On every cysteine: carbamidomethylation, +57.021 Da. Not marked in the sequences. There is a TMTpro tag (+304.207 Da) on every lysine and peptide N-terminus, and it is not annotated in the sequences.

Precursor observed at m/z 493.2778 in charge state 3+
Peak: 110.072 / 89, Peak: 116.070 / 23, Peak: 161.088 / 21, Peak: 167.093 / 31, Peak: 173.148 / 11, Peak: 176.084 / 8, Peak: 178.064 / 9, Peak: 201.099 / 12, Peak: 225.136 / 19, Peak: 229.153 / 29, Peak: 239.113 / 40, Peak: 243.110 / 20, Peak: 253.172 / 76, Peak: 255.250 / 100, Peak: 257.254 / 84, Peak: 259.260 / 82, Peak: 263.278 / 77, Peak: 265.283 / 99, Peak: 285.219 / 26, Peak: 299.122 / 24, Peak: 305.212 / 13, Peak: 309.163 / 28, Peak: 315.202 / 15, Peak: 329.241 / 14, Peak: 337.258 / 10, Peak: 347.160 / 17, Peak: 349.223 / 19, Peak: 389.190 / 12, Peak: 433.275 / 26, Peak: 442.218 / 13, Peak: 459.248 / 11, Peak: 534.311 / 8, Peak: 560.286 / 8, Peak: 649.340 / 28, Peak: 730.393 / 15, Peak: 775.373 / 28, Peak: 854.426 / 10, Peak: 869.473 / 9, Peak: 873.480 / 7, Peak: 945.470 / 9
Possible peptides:
1. QTDVGITHFR: 90%
Modified residues: only the fixed ones | Calculated monoisotopic mass: 1476.8010 Da | Intensity explained: 18% | Bond coverage: 6 of 9 | Residues the ladder does not order: G5-I6, H8-R10
Labelled peaks:
  110.072 imm(H)
  305.212 tag ion
  433.275 b1
  442.218 y3-NH3
  459.248 y3
  534.311 b2
  560.286 y4
  649.340 b3
  730.393 y6

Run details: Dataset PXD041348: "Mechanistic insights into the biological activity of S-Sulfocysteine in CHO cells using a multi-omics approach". Sample source (organism): Cricetulus griseus. Recorded for this sample: run type: fraction series; strain: CHO-K1 GS; material: cells; extract: tryptic peptides, high pH reversed-phase fraction; fraction: fraction 3. Protein digestion was performed with trypsin. Recorded on timsTOF Pro.